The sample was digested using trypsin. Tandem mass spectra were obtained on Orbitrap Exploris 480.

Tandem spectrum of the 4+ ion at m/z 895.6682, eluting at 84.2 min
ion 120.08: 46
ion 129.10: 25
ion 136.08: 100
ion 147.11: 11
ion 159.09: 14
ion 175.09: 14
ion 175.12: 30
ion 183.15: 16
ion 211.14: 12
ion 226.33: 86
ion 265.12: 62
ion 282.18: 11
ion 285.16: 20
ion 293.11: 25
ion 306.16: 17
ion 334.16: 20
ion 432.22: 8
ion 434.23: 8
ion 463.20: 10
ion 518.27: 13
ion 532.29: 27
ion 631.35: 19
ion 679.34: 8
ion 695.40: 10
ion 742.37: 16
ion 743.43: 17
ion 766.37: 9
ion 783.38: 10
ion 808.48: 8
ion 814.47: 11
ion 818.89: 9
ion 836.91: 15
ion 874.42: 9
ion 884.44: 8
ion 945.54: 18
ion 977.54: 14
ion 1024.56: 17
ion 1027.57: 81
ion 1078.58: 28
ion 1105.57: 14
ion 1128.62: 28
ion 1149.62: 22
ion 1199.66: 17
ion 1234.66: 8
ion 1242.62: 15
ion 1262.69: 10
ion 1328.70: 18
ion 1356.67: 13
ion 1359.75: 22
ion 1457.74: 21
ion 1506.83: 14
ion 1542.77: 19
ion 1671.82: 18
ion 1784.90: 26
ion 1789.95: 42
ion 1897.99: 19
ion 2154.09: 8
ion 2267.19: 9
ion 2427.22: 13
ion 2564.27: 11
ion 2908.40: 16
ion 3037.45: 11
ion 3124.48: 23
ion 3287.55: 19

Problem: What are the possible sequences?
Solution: EYYSEADASHC(+57.02)IQQILESVNHC(+57.02)HLNGIVHR
Assignment confidence: firm, 99%

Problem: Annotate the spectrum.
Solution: imm(Y) = 136.08 | y(1) = 175.12 | a(2) = 265.12 | int(LNG) = 285.16 | b(2) = 293.11 | y(6) = 695.40 | y(7) = 808.48 | y(22)³⁺ = 884.44 | y(8) = 945.54 | y(9) = 1105.57 | y(10) = 1242.62 | y(11) = 1356.67 | y(13) = 1542.77 | y(14) = 1671.82 | y(15) = 1784.90 | y(16) = 1897.99 | y(18) = 2154.09 | y(19) = 2267.19 | y(20) = 2427.22 | y(21) = 2564.27 | y(25) = 2908.40 | y(26) = 3037.45 | y(27) = 3124.48 | y(28) = 3287.55

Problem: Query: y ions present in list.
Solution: y1, y6, y7, y8, y9, y10, y11, y13, y14, y15, y16, y18, y19, y20, y21, y22, y25, y26, y27 and y28.